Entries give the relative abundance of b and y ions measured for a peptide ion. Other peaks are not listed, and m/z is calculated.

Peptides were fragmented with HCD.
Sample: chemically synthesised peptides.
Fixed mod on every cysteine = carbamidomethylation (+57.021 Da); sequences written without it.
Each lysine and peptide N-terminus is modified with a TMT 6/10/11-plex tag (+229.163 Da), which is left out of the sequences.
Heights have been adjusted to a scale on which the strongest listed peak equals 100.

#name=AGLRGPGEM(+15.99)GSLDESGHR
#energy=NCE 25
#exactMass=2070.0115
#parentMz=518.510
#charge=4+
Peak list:
156.593	2 [y2^2+]
175.119	10 [y1]
185.103	2 [y3^2+]
228.619	15 [y4^2+]
293.141	12 [y5^2+]
312.178	6 [y2]
314.211	6 [b4^2+]
350.654	25 [y6^2+]
369.199	23 [y3]
407.196	12 [y7^2+]
450.712	6 [y8^2+]
456.231	54 [y4]
479.223	2 [y9^2+]
484.280	31 [b8^2+]
557.797	21 [b9^2+]
585.274	35 [y5]
586.308	40 [b10^2+]
629.824	100 [b11^2+]
686.366	46 [b12^2+]
700.301	75 [y6]
743.880	58 [b13^2+]
808.401	21 [b14^2+]
813.385	23 [y7]
880.428	4 [b16^2+]
957.438	2 [y9]

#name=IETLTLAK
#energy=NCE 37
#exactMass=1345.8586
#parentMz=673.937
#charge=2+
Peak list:
343.254	80 [b1]
376.276	96 [y1]
447.313	88 [y2]
472.297	100 [b2]
560.397	60 [y3]
573.345	80 [b3]
661.445	84 [y4]
686.429	72 [b4]
774.529	36 [y5]
787.476	84 [b5]
875.576	52 [y6]
900.560	40 [b6]
971.597	40 [b7]
1004.619	72 [y7]

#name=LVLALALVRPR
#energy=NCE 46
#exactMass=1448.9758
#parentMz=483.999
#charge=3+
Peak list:
175.119	38 [y1]
264.174	5 [y4^2+]
272.172	29 [y2]
343.254	68 [b1]
356.235	6 [y6^2+]
412.777	4 [y7^2+]
442.323	100 [b2]
527.341	6 [y4]
555.407	83 [b3]
626.444	68 [b4]
640.425	5 [y5]
711.462	10 [y6]
739.528	22 [b5]
810.565	5 [b6]
824.547	8 [y7]
895.584	8 [y8]
1008.668	6 [y9]

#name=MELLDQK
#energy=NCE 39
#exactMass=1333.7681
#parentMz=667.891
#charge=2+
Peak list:
361.211	40 [b1]
376.276	28 [y1]
490.253	100 [b2]
504.334	70 [y2]
603.337	54 [b3]
619.361	24 [y3]
716.421	21 [b4]
732.445	16 [y4]
831.448	60 [b5]
845.529	11 [y5]
959.507	6 [b6]
974.572	10 [y6]